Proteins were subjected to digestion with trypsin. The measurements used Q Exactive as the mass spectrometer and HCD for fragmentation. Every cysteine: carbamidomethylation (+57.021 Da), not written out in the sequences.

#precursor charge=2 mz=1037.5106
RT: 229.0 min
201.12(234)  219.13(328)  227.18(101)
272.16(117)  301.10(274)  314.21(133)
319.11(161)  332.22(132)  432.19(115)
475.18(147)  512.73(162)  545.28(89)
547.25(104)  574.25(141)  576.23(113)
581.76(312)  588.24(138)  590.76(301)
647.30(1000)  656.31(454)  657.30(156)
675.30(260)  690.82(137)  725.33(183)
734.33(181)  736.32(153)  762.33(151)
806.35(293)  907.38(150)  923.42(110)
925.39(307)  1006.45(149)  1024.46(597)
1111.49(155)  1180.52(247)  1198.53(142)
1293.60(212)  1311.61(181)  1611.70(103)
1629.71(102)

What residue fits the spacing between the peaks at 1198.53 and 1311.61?
Spacing 113.08 -> leucine or isoleucine (L/I), residue mass 113.08.

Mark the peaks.
219.13 y2
332.22 y3
576.23 b5
675.30 b6
762.33 b7
925.39 b8
1024.46 b9
1111.49 b10
1198.53 b11
1311.61 b12
1629.71 b15
201.12 y2-18
314.21 y3-18
907.38 b8-18
1006.45 b9-18
1180.52 b11-18
1293.60 b12-18
1611.70 b15-18
647.30 a6
734.33 a7
227.18 internal LL
272.16 internal SAL
301.10 internal CSA-18
319.11 internal CSA
432.19 internal LCSA
475.18 internal PFDD
574.25 internal PFDDV

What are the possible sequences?
TPFDDVSYVSSLCSALLSL (prob. 0.98)

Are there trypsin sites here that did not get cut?
No.

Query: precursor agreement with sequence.
The deviation from the calculated m/z of 1037.5061 is +4.3 ppm.